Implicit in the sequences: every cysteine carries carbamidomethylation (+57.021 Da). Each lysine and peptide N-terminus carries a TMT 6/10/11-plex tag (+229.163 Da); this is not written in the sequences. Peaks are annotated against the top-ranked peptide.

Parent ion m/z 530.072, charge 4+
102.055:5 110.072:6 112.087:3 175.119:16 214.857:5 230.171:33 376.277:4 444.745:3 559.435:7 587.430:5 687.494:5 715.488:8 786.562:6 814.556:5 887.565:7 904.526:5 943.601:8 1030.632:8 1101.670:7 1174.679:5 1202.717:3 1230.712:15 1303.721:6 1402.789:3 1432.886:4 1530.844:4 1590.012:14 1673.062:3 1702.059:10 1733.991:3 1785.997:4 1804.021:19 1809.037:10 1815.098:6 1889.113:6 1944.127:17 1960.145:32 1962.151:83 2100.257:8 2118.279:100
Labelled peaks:
y1: 175.119
y5: 887.565
y8: 1174.679
y9: 1303.721
y10: 1402.789
y11: 1530.844
b1: 587.430
b2: 715.488
b3: 814.556
b4: 943.601
b5: 1030.632
b6: 1101.670
b7: 1230.712
b10: 1815.098
a1: 559.435
a2: 687.494
a3: 786.562
a7: 1202.717
imm. E: 102.055
imm. R-NH3: 112.087
tag ion: 230.171
Call: KQVESAELKNQR
ID confidence: firm, 99%
Theoretical neutral mass: 2116.2573 Da

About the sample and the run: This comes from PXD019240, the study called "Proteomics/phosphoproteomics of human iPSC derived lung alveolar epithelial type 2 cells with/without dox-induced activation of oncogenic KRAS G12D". The sample was obtained from Homo sapiens. Experimental condition: strain: iPSC line with NKX2-1 GFP and SFTPC tdTomato reporters; material: iPSC-derived alveolar epithelial type 2 cells; genotype: doxycycline-inducible KRAS G12D in AAVS1; extract: whole proteome; tmt mix: doxycycline vs vehicle. The proteins had been digested by trypsin. Mass spectrometer used: Q Exactive HF-X. Processing: isotope clusters collapsed and converted to charge 1; other peaks left as measured.